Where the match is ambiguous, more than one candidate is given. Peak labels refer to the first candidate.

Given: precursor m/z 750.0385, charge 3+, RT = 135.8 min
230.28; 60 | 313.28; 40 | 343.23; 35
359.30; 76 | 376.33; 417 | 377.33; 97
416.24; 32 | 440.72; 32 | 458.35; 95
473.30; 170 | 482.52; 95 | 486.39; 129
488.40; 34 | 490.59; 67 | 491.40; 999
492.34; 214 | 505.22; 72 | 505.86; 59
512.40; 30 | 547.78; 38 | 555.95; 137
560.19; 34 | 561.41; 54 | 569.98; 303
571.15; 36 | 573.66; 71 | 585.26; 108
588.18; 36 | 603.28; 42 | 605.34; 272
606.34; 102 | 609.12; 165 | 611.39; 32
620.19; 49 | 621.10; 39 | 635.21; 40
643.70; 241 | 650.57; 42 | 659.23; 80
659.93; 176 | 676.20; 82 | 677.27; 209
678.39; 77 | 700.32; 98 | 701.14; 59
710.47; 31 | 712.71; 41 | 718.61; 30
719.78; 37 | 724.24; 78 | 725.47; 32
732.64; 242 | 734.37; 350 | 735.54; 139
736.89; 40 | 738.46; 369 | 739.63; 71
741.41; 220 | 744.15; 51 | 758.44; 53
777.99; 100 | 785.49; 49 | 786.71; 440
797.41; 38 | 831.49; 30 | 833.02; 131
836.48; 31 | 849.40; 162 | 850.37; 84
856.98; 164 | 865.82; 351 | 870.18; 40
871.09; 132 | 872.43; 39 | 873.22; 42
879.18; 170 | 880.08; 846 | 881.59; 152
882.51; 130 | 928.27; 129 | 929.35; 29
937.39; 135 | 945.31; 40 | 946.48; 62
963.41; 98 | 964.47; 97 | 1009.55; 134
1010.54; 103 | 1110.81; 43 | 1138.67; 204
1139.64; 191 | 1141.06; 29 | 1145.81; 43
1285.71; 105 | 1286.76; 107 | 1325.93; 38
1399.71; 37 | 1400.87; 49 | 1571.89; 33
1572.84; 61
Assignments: 376.33 [y1 +K(+229.16)] | 491.40 [y2 +D] | 677.27 [y3 +W] | 734.37 [y4 +G] | 849.40 [y5 +D] | 963.41 [y6 +N] | 482.52 [y6++] | 555.95 [y7++ +F] | 620.19 [y8++ +E] | 458.35 [b2 +(+229.16)-EV] | 605.34 [b3 +F] | 1009.55 [b6 +FQE] | 1138.67 [b7 +E] | 569.98 [b7++] | 1285.71 [b8 +F] | 643.70 [b8++] | 1399.71 [b9 +N] | 700.32 [b9++] | 1571.89 [b11 +DG] | 786.71 [b11++] | 473.30 [y2-H2O] | 831.49 [y5-H2O] | 946.48 [y6-NH3] | 377.33 [y1 isotope] | 492.34 [y2 isotope] | 606.34 [b3 isotope] | 678.39 [y3 isotope] | 735.54 [y4 isotope] | 850.37 [y5 isotope] | 1010.54 [b6 isotope] | 1286.76 [b8 isotope]
Ranked matches:
#1 (+229.16)-EVFFQEEFNDGWDK(+229.16) (99%)
Mods: a TMT 6/10/11-plex tag on the N-terminus and a TMT 6/10/11-plex tag on K14 | Error: +2.1 ppm | Bond coverage: 10 of 13 | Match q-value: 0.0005 | Protein: Calnexin 1 (PAPYR_8154, A0ABQ8UFE8) | Neutral mass: 2247.094 Da | Peptide ends: one end was not made by the enzyme | Order not shown by the fragments: E1-V2, F4-E6

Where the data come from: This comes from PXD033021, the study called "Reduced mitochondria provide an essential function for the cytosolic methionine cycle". Sampled organism(s): Paratrimastix pyriformis. Experimental condition: material: cells; tmt channels: differential centrifugation subcellular fractions (LOPIT). Peptides were generated by digestion with trypsin. Tandem mass spectra were obtained on Orbitrap Fusion by means of CID fragmentation. Fragment tolerance: 0.5 m/z.